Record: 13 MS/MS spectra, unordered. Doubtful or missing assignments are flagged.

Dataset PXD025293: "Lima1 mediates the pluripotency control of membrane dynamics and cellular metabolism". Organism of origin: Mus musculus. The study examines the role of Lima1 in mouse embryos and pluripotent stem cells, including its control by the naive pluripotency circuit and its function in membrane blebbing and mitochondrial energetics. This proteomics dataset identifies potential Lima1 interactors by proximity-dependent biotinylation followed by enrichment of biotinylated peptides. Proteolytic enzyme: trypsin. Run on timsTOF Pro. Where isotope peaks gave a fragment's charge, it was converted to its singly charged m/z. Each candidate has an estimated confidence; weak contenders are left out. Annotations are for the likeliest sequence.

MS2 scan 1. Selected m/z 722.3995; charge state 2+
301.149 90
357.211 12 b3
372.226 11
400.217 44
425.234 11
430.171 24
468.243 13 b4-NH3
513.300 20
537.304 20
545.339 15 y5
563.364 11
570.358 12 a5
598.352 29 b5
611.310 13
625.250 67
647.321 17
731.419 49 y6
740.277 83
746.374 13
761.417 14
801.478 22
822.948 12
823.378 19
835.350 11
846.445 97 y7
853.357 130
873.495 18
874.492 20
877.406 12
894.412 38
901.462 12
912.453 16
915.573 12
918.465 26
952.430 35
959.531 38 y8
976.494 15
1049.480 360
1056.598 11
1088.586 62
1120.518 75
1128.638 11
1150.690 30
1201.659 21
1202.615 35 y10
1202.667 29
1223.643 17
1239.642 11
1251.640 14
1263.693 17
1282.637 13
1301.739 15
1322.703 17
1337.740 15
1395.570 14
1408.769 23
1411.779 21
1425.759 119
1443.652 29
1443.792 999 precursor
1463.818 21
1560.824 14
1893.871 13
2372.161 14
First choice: KLDQLDWTVGLR [highly likely, 90%]
PTMs: none; Chemical formula: C65H106N18O19; Error: -2.6 ppm; Explained intensity: 42%; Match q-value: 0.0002; From protein: Gem (Nuclear organelle) associated protein 4 (Gemin4, Q6P6L6); Order taken from the database: K1-L2, T8-R12

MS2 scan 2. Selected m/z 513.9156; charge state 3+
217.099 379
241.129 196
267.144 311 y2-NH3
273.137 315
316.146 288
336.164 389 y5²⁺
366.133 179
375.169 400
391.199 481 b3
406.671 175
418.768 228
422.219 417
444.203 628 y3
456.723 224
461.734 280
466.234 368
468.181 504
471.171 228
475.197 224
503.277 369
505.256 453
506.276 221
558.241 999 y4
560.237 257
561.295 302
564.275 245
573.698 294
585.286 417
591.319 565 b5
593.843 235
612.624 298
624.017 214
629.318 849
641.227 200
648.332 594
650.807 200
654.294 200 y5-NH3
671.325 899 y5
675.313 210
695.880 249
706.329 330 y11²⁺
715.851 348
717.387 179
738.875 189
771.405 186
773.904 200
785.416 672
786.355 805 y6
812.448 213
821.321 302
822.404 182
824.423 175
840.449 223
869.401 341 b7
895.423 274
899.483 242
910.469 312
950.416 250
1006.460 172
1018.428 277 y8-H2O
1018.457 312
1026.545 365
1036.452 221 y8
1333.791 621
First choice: KFDLSYDLNC[Carbamidomethyl]HK [almost certain, 99%]
PTMs: carbamidomethylation on C10; Chemical formula: C68H102N18O21S; Error: +4.0 ppm; Explained intensity: 29%; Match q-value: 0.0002; From protein: Mitofusin-1 (Mfn1, Q811U4); Order taken from the database: F2-D3, C10-K12

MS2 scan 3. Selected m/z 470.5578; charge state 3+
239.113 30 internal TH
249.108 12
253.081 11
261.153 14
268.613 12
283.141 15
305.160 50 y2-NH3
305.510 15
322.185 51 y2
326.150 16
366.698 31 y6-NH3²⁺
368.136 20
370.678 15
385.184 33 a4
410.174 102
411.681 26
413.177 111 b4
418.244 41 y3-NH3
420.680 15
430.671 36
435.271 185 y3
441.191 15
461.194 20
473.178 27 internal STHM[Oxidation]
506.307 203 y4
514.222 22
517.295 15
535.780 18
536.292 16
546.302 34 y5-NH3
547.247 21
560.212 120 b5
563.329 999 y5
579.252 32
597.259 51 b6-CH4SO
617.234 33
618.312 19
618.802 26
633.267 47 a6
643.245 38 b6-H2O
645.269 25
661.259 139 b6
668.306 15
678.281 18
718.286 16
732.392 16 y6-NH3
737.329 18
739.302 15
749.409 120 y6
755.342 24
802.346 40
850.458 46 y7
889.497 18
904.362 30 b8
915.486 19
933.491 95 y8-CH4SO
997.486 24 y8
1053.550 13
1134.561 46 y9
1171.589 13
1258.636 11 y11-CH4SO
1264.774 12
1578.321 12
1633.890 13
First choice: SSTHM[Oxidation]TWGALFR [almost certain, 99%]
PTMs: oxidation on M5; Chemical formula: C62H92N18O18S; Error: -3.0 ppm; Explained intensity: 76%; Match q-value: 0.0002; From protein: Exportin-5 (Xpo5, Q924C1); Order taken from the database: S1-T3, F11-R12

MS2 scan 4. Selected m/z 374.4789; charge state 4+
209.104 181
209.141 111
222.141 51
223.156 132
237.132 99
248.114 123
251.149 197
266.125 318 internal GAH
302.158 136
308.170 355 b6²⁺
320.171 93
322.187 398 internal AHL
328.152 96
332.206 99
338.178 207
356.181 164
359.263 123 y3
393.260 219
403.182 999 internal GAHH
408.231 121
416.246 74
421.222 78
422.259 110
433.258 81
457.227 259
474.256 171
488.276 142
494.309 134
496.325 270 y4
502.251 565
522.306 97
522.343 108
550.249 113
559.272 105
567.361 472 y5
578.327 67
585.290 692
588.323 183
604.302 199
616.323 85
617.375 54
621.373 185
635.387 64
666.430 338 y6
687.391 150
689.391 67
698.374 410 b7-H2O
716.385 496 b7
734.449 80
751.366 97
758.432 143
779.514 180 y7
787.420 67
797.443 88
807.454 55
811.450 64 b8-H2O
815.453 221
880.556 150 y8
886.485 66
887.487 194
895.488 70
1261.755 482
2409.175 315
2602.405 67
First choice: LGAHHVTLVAHLVK [highly likely, 90%]
PTMs: none; Chemical formula: C69H115N21O16; Error: +2.3 ppm; Explained intensity: 37%; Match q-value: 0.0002; From protein: FIGNL1-interacting regulator of recombination and mitosis (Firrm, Q3TQQ9); Order taken from the database: L1-V6, L12-K14

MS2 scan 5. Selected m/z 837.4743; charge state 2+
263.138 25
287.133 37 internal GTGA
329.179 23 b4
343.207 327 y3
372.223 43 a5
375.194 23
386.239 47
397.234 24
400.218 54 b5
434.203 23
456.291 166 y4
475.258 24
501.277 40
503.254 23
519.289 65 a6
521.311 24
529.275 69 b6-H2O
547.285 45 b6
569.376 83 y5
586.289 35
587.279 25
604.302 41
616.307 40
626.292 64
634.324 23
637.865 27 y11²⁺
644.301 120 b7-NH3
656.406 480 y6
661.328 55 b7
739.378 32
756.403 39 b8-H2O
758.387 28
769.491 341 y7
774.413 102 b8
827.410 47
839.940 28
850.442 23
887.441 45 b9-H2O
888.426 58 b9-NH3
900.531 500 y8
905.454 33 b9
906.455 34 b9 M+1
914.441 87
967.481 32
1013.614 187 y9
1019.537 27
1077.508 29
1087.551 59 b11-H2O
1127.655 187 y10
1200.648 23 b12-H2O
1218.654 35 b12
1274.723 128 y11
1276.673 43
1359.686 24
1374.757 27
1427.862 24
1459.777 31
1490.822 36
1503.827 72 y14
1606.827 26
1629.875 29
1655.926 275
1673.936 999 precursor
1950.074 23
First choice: LGTGAFNLMLSLLPAR [almost certain, 99%]
PTMs: none; Chemical formula: C76H128N20O20S; Error: +0.4 ppm; Explained intensity: 77%; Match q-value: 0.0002; From protein: Tetratricopeptide repeat protein 39B (Ttc39b, Q8BYY4); Order taken from the database: L1-G2, T3-G4, P14-R16

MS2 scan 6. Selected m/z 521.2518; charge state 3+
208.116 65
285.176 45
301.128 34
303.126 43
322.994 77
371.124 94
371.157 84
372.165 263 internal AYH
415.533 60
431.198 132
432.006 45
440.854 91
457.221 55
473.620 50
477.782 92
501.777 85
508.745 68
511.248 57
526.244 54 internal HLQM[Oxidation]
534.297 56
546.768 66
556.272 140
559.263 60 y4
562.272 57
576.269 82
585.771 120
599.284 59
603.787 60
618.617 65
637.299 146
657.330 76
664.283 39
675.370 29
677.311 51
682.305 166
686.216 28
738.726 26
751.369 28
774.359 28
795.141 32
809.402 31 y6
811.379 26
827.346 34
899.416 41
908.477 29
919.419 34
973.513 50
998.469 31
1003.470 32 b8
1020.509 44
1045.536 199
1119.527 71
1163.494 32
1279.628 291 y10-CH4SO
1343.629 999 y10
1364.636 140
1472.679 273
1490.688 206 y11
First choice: AFAYHYHLQM[Oxidation]HK [more likely than not, 80%]

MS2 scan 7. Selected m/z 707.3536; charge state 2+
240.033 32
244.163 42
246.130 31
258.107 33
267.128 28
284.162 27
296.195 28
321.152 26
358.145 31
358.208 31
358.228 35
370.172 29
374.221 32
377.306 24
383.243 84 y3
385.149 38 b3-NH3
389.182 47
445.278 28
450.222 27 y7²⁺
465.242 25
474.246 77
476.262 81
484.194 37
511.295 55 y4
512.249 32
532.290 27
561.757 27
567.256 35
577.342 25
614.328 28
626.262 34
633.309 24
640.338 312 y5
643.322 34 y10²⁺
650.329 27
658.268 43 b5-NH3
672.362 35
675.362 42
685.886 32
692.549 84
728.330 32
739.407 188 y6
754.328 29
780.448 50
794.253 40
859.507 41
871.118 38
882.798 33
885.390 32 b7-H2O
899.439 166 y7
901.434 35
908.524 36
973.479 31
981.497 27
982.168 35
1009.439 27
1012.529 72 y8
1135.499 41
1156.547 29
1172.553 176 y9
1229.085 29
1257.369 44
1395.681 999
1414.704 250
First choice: QLC[Carbamidomethyl]LC[Carbamidomethyl]VEQHVK [almost certain, 99%]
PTMs: carbamidomethylation on C3 and carbamidomethylation on C5; Chemical formula: C59H100N18O18S2; Error: +1.6 ppm; Explained intensity: 29%; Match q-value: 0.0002; From protein: Microtubule-actin cross-linking factor 1, isoforms 1/2/3/4 (Macf1, Q9QXZ0); Order taken from the database: H9-K11

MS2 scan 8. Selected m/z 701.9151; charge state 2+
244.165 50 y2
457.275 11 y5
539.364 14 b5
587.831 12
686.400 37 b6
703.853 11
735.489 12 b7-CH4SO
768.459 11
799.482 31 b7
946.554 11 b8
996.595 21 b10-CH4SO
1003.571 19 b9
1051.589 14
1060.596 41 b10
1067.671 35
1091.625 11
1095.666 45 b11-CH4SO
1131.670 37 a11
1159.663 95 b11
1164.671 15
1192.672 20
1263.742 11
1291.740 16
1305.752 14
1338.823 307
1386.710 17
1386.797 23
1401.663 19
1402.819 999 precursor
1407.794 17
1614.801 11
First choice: RGVLLM[Oxidation]LFGGVPK [almost certain, 99%]
PTMs: oxidation on M6; Chemical formula: C65H111N17O15S; Error: -0.7 ppm; Explained intensity: 72%; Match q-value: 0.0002; From protein: DNA replication licensing factor MCM6 (Mcm6, P97311); Order taken from the database: R1-L5, P12-K13

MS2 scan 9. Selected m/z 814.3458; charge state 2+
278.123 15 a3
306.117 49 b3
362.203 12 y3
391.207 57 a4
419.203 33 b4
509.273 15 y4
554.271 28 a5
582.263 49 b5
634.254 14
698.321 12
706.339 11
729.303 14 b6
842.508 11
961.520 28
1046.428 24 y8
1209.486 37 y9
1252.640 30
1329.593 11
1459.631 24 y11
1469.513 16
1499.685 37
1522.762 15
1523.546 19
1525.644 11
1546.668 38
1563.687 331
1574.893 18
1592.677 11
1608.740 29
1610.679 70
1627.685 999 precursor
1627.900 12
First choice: [Gln->pyro-Glu]-QGHIYM[Oxidation]EM[Oxidation]NFTNK [highly likely, 90%]
PTMs: cyclisation to pyroglutamate on the N-terminus, oxidation on M6 and oxidation on M8; Chemical formula: C70H102N18O23S2; Error: -2.2 ppm; Explained intensity: 65%; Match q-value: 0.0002; From protein: AP-2 complex subunit beta (Ap2b1, Q9DBG3); Order taken from the database: Q1-G2, E7-N9, T11-K13

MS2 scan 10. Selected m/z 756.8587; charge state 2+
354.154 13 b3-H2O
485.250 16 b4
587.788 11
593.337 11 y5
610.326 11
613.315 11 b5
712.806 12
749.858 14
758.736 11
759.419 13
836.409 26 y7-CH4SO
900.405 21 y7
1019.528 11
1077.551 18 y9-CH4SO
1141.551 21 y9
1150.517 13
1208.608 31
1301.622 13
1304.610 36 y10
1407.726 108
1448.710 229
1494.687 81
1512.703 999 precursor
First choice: HAYLQC[Carbamidomethyl]M[Oxidation]LASFR [highly likely, 90%]
PTMs: carbamidomethylation on C6 and oxidation on M7; Chemical formula: C66H101N19O18S2; Error: +1.0 ppm; Explained intensity: 68%; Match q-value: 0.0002; From protein: Stalled ribosome sensor GCN1 (Gcn1, E9PVA8); Order taken from the database: H1-A2, C6-M7, L8-R12

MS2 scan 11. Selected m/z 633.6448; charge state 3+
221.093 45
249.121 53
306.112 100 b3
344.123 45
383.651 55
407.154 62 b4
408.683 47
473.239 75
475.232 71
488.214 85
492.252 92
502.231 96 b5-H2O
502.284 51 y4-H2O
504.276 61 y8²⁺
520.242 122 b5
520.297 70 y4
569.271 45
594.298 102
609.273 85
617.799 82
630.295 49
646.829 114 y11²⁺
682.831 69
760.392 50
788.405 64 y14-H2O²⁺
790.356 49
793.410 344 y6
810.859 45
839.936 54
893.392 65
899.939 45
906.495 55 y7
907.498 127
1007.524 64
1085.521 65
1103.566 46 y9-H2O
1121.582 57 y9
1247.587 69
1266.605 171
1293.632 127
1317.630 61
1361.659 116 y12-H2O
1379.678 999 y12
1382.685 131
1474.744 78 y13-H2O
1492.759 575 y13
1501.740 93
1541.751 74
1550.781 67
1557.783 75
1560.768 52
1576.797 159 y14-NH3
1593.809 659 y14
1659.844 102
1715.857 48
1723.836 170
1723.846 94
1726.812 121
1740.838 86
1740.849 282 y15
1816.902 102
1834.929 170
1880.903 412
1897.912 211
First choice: TGM[Oxidation]TLSGNNTIC[Carbamidomethyl]LHHVK [almost certain, 99%]
PTMs: oxidation on M3 and carbamidomethylation on C12; Chemical formula: C78H131N25O26S2; Error: -0.7 ppm; Explained intensity: 51%; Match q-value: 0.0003; From protein: ARL14 effector protein (Arl14ep, Q8BIX3); Order taken from the database: T1-G2, G7-N8, C12-L13, H14-K17

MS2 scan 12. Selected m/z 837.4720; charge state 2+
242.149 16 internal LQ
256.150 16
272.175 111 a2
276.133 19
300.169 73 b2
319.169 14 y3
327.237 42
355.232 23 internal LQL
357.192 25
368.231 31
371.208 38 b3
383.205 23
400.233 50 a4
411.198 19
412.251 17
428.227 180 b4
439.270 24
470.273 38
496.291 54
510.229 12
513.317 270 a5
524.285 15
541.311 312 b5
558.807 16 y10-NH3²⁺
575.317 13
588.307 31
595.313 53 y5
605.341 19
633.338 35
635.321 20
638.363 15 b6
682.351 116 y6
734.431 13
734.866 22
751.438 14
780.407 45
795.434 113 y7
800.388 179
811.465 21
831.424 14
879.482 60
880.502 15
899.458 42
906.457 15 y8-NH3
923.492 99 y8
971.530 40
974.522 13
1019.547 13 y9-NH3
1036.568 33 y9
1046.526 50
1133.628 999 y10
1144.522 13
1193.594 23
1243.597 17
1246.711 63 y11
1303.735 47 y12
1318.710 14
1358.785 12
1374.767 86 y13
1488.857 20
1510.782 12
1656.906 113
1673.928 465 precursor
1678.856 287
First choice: WLAGLPLQLSYLGSR [almost certain, 99%]
PTMs: none; Chemical formula: C79H124N20O20; Error: -0.4 ppm; Explained intensity: 68%; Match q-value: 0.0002; From protein: Testis-expressed protein 10 (Tex10, Q3URQ0); Order taken from the database: W1-L2, Y11-L12, G13-R15

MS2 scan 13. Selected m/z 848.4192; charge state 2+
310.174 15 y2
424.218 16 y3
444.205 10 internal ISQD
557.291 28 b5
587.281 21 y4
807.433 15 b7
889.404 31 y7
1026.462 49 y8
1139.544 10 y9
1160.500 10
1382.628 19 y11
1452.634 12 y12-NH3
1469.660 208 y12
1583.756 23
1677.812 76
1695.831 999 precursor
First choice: LISQDIHSNTYNYK [almost certain, 99%]
PTMs: none; Chemical formula: C75H114N20O25; Error: -1.5 ppm; Explained intensity: 93%; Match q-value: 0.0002; From protein: 60S ribosomal export protein NMD3 (Nmd3, Q99L48); Order taken from the database: Q4-D5, S8-T10, Y13-K14